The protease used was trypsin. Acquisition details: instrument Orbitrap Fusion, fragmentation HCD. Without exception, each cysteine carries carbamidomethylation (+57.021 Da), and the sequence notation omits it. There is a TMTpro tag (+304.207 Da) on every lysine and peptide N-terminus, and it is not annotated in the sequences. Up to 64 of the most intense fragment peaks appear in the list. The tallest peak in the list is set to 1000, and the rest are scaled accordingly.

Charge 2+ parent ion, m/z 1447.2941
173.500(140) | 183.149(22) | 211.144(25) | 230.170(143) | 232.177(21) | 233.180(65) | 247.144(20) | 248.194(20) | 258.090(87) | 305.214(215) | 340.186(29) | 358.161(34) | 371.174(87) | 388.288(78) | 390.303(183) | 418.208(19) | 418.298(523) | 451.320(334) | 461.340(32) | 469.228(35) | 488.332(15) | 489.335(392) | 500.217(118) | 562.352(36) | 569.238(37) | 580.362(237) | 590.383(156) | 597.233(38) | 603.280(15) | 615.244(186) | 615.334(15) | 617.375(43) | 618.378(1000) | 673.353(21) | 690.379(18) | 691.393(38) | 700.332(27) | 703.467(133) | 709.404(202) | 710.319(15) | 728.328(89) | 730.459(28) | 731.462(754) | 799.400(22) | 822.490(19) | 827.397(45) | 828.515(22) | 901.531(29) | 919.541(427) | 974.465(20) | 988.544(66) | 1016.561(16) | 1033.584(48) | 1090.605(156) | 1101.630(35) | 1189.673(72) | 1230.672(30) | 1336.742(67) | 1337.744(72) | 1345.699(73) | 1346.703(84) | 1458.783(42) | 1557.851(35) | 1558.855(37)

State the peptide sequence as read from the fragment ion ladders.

The 2+ precursor at m/z 1447.2941 corresponds to a neutral mass of 2892.574 Da.

y ions read from the C-terminal end; the starting point is water plus a proton (19.018):
y1 451.320: +432.302 = K(+304.21)
y2 580.362: +129.042 = E
y3 709.404: +129.042 = E
y4 822.490: +113.086 = L/I
y5 919.541: +97.051 = P
y6 1033.584: +114.043 = N
y7 1090.605: +57.021 = G
y8 1189.673: +99.068 = V
y9 1336.742: +147.069 = F
Gap between the last y ion and the whole peptide (MH+): 1556.84 = an unresolved gap

Take a proton (1.007) as the start and read the b series from the N-terminus:
b1 418.298: +417.291 = L/I with the terminal +304.21
b2 489.335: +71.037 = A
b3 618.378: +129.043 = E
b4 731.462: +113.084 = L/I
b5 828.515: +97.053 = P
b6 988.544: +160.029 = C(+57.02)
b7 1101.630: +113.086 = L/I
b8 1230.672: +129.042 = E
b9 1345.699: +115.027 = D
b10 1458.783: +113.084 = L/I
b11 1557.851: +99.068 = V

The spectrum is assigned to LAELPCLEDLVFVGNPLEEK, calculated mass 2892.580 Da. Note that the steps do not separate L from I.

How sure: near certain, 99%
Interpreted peaks:
internal LP-CO	183.15
internal LP	211.14
internal VF	247.14
internal PC	258.09
intact tag	305.21
internal ELP	340.19
internal LED	358.16
internal LPC	371.17
a1	390.30
internal FVGN	418.21
b1	418.30
y1	451.32
a2	461.34
internal PLEE	469.23
b2	489.34
internal ELPC	500.22
y2-H2O	562.35
y2	580.36
a3	590.38
internal PCLED	615.24
b3	618.38
y3-H2O	691.39
a4	703.47
y3	709.40
internal PCLEDL	728.33
b4	731.46
y4	822.49
b5	828.52
y5-H2O	901.53
y5	919.54
b6	988.54
y6-NH3	1016.56
y6	1033.58
y7	1090.61
b7	1101.63
y8	1189.67
b8	1230.67
y9	1336.74
y9 13C	1337.74
b9	1345.70
b9 13C	1346.70
b10	1458.78
b11	1557.85
b11 13C	1558.86